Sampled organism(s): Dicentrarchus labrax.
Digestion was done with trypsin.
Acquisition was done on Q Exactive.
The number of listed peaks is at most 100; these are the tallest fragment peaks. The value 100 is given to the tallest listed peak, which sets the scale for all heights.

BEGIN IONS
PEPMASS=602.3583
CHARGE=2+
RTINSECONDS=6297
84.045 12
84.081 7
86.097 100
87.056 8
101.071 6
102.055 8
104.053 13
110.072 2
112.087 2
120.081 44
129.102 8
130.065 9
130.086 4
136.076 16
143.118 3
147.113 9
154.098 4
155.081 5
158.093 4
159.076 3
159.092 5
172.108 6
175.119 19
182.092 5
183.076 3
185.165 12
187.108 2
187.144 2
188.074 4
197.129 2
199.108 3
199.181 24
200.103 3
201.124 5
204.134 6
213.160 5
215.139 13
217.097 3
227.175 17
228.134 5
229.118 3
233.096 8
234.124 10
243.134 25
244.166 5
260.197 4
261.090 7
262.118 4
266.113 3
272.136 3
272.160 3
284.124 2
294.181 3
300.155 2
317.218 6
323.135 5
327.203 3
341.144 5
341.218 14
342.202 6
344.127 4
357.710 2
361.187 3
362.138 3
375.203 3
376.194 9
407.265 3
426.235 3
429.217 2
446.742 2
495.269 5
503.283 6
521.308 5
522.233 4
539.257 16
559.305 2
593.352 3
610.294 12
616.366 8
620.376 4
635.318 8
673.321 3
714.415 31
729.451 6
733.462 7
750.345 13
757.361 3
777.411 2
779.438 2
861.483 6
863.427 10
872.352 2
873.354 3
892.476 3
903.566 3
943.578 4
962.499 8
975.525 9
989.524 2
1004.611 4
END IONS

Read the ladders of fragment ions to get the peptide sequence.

The precursor's neutral mass is 1202.702 Da, given m/z 602.3583 and charge 2+.

Here is the y series, read from the C-terminus and starting from water plus a proton (19.018):
y1 147.113: +128.095 = K
y2 260.197: +113.084 = L/I
y3 407.265: +147.068 = F
y4 521.308: +114.043 = N
y5 620.376: +99.068 = V
y6 733.462: +113.086 = L/I
y8 903.566: +170.104 = maybe A + V, or G + L/I; order not shown
y9 1004.611: +101.045 = T
Remainder from the last y ion to MH+: 199.10 = maybe A + Q; order not shown

Partial sequence: {199.10}T{170.104}LVNFLK. I and L are not distinguished.

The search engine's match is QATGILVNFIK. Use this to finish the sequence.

- QA: calculated 199.096, observed 199.10
- GI: calculated 170.106, observed 170.104
The peptide's calculated mass is 1202.702 Da.

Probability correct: 99%
Labelled peaks: 86.097 immonium L/I; 120.081 immonium F; 84.045 immonium Q-NH3; 147.113 y1; 129.102 y1-H2O; 87.056 immonium N; 733.462 y6; 84.081 immonium K-NH3; 172.108 a2; 101.071 a1; 521.308 y4; 182.092 b2-H2O; 341.144 b4-NH3; 620.376 y5; 130.086 y1-NH3; 1004.611 y9; 260.197 y2; 407.265 y3; 375.203 int. NFI; 593.352 prec-H2O++; 200.103 b2; 361.187 int. VNF; 903.566 y8; 327.203 int. LVN; 183.076 b2-NH3; 272.160 int. TGI; 779.438 b8-H2O; 284.124 b3-NH3
Probable co-eluting peptide: IEVIDIMTDR (2+), giving 175.119 y1; 243.134 b2; 342.202 b3; 522.233 y4; 635.318 y5; 750.345 y6; 863.427 y7; 962.499 y8